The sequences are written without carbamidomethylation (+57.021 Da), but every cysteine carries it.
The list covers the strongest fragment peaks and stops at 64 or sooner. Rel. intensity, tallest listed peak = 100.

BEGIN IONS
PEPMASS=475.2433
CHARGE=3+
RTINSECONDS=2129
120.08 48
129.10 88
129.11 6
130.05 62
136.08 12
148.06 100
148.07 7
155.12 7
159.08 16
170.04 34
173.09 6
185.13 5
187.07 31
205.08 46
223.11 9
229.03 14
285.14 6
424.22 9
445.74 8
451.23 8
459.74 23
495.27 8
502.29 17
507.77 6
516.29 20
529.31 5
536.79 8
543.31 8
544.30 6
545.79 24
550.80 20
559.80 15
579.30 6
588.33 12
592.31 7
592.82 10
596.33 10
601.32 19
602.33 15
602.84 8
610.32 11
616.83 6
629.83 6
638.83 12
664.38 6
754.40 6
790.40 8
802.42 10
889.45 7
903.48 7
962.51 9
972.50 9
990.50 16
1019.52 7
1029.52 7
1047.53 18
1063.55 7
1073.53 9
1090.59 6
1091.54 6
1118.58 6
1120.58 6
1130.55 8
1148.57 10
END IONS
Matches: {"KTAENFRALSTGE": "99%"}
Modified residues: none
Molecular formula: C60H98N18O22
Calculated monoisotopic mass: 1422.7103 Da
Precursor error: -1.6 ppm
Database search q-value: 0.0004
Observed mass: 1422.708 Da
Annotated peaks: 148.06 -> y1; 205.08 -> y2; 424.22 -> b7 2+; 459.74 -> b8 2+; 516.29 -> b9 2+; 1118.58 -> b10; 559.80 -> b10 2+; 610.32 -> b11 2+; 638.83 -> b12 2+; 130.05 -> y1-H2O; 187.07 -> y2-H2O; 451.23 -> b8-NH3 2+; 507.77 -> b9-NH3 2+; 550.80 -> b10-H2O 2+; 601.32 -> b11-H2O 2+; 629.83 -> b12-H2O 2+; 1090.59 -> a10; 159.08 -> internal-TG; 173.09 -> internal-TA; 185.13 -> internal-AL; 120.08 -> imm F; 129.11 -> imm R

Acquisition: The origin of the sample is Homo sapiens. The sample: material: frontal cortex; clinical group: Alzheimer's disease. Protein cleavage by Lys-N. Acquisition details: instrument Orbitrap Eclipse, fragmentation HCD.